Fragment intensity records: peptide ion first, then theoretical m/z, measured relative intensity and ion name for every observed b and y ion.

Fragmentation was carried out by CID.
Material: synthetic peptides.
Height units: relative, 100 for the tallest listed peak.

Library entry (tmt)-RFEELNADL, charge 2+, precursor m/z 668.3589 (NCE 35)
247.129 2 y2
386.271 2 b1
396.216 5 b4 2+
432.209 1 y4
452.758 3 b5 2+
509.780 16 b6 2+
533.340 1 b2
545.293 13 y5
602.812 100 b8 2+
662.382 3 b3
791.425 3 b4
904.509 4 b5
1018.552 3 b6
1089.589 3 b7

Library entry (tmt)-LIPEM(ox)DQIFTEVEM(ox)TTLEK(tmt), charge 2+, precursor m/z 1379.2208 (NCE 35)
456.338 100 b2
505.318 17 y2
618.402 17 y3
682.434 17 b4
719.450 33 y4
820.498 33 y5
944.496 67 b6
967.533 17 y6
1096.576 33 y7
1151.555 33 y17 2+
1185.639 50 b8
1195.644 33 y8
1324.687 33 y9
1332.707 33 b9
1425.734 33 y10
1562.797 33 b11
1572.803 50 y11
1661.866 17 b12
1813.945 33 y13

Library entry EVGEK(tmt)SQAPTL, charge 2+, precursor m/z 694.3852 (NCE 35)
233.150 5 y2
330.202 50 y3
386.724 2 b5 2+
401.239 14 y4
415.182 3 b4
430.240 4 b6 2+
487.298 2 y7 2+
494.269 3 b7 2+
529.298 4 y5
529.788 19 b8 2+
551.819 5 y8 2+
578.314 14 b9 2+
580.330 5 y9 2+
616.330 14 y6
628.838 40 b10 2+
629.864 74 y10 2+
772.440 18 b5
859.472 9 b6
973.588 5 y7
987.531 22 b7
1058.568 100 b8
1159.652 2 y9

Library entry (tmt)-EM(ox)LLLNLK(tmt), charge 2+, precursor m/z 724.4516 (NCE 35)
358.747 4 y4 2+
359.213 49 b1
376.276 63 y1
415.289 2 y5 2+
471.831 3 y6 2+
489.360 46 y2
506.248 22 b2
603.403 100 y3
619.332 31 b3
716.487 75 y4
732.416 27 b4
829.571 67 y5
845.500 40 b5
942.655 42 y6
959.543 31 b6
1072.627 31 b7
1089.690 22 y7

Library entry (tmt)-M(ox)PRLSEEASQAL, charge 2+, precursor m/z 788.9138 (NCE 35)
544.784 8 b7 2+
687.848 67 b10 2+
723.366 100 b11 2+
1200.622 17 y11

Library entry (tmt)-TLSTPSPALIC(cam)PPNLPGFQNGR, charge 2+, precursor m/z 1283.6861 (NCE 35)
444.302 7 b2
474.242 3 y4
531.334 19 b3
598.812 1 y11 2+
621.310 2 y5
632.382 31 b4
678.332 2 y6
678.828 2 y12 2+
729.434 1 b5
735.370 1 y13 2+
775.385 46 y7
816.466 20 b6
827.430 2 y15 2+
875.956 2 y16 2+
888.469 11 y8
913.519 3 b7
919.473 2 y17 2+
967.999 4 y18 2+
984.556 19 b8
1002.512 8 y9
1018.523 2 y19 2+
1062.039 6 y20 2+
1097.640 32 b9
1099.564 22 y10
1118.581 4 y21 2+
1196.617 100 y11
1210.724 47 b10
1356.648 63 y12
1370.755 47 b11
1467.808 4 b12
1469.732 20 y13
1564.861 2 b13
1582.816 13 y14
1653.853 4 y15
1678.904 8 b14
1750.906 25 y16
1791.988 13 b15
1837.938 4 y17
1889.040 2 b16
1934.990 47 y18

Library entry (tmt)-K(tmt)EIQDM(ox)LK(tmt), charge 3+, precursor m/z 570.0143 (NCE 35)
294.218 7 b1 2+
358.739 29 b2 2+
376.276 36 y1
479.310 43 b4 2+
489.360 7 y2
610.341 21 b6 2+
636.395 100 y3
666.883 21 b7 2+
716.471 7 b2
751.422 21 y4
829.555 7 b3
879.481 14 y5
992.565 7 y6